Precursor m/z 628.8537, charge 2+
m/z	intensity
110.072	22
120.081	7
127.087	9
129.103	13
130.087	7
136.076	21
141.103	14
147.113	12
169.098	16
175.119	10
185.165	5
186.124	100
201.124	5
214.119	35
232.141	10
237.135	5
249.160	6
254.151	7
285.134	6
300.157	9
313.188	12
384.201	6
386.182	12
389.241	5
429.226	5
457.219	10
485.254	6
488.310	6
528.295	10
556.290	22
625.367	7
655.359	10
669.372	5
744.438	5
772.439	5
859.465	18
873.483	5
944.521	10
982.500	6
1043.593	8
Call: NVVATFHVLEK (99%)
PTMs: none
Share of listed intensity explained: 61%
Cleavages seen: 8 of 10
Source protein: Inosine-uridine preferring nucleoside hydrolase (NCU03084, V5IQM2)
Order not fixed by the main ion series: N1-V2, L9-E10
Peak annotations:
110.072	22	Imm-H
120.081	7	Imm-F
127.087	9	none
129.103	13	y1-H2O
130.087	7	y1-NH3
136.076	21	none
141.103	14	none
147.113	12	y1
169.098	16	none
175.119	10	none
185.165	5	none
186.124	100	a2
201.124	5	none
214.119	35	b2
232.141	10	none
237.135	5	int(HV)
249.160	6	none
254.151	7	none
285.134	6	int(FH)
300.157	9	none
313.188	12	b3
384.201	6	int(FHV)
386.182	12	int(TFH)
389.241	5	y3
429.226	5	none
457.219	10	int(ATFH)
485.254	6	int(TFHV)
488.310	6	y4
528.295	10	none
556.290	22	none
625.367	7	y5
655.359	10	none
669.372	5	none
744.438	5	none
772.439	5	y6
859.465	18	none
873.483	5	y7
944.521	10	y8
982.500	6	none
1043.593	8	y9

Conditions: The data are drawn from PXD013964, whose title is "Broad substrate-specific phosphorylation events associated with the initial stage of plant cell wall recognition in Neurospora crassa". The sample is from Neurospora crassa. Recorded for this sample: strain: FGSC 2489; genotype: wild type; medium: Vogel's salts, pre-grown on 2% sucrose; treatment: cellobiose; dose: 0.5%; time: 2 minute. enzyme=trypsin. Spectra were acquired on Q Exactive.